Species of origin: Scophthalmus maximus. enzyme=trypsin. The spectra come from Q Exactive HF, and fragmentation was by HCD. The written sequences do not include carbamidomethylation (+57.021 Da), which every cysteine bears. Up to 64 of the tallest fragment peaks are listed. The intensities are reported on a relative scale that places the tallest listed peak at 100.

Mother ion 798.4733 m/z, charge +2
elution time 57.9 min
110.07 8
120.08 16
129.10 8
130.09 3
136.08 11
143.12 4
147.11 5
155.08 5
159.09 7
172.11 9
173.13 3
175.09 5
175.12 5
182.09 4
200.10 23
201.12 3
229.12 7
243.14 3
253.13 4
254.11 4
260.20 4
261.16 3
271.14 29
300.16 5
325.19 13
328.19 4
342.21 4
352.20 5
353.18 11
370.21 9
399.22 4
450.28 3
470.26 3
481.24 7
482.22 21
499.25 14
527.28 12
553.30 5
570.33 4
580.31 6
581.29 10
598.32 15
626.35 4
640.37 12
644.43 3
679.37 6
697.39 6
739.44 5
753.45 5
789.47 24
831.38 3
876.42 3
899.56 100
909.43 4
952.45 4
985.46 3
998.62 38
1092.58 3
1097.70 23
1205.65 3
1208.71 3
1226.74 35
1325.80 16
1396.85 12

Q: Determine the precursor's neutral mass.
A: Evaluating 2 × (m/z − 1.00728) gives 1594.932 Da.

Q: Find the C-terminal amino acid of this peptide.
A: Lysine, written K.

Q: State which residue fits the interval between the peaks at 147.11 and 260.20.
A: The separation is 113.09, consistent with leucine or isoleucine (L/I) at residue mass 113.08.

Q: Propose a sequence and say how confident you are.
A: QAAVEVVPSASALIIK [confident, 99%]

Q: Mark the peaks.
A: y9+ at 899.56; y10+ at 998.62; y12+ at 1226.74; b3+ at 271.14; precursor-H2O++ at 789.47; y11+ at 1097.70; b2+ at 200.10; b5-NH3+ at 482.22; y13+ at 1325.80; b6+ at 598.32; b5+ at 499.25; int. PSASAL at 527.28; y14+ at 1396.85; b4-NH3+ at 353.18; b6-NH3+ at 581.29; b4+ at 370.21; a2+ at 172.11; y1-H2O+ at 129.10; b5-H2O+ at 481.24; int. VE at 229.12; b7-H2O+ at 679.37; b7+ at 697.39; b6-H2O+ at 580.31; y1+ at 147.11; b4-H2O+ at 352.20; int. AVE at 300.16; b3-NH3+ at 254.11; b2-H2O+ at 182.09; b3-H2O+ at 253.13; a6+ at 570.33; y2+ at 260.20; a4+ at 342.21; int. VEV at 328.19; int. AVEV at 399.22; b13-H2O+ at 1205.65; y9++ at 450.28; int. VE-CO at 201.12; a3+ at 243.14; y1-NH3+ at 130.09; b12-H2O+ at 1092.58; y6+ at 644.43

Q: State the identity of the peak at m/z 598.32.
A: Identity of m/z 598.32: b6+ - the first 6 residues (QAAVEV), charge 1+.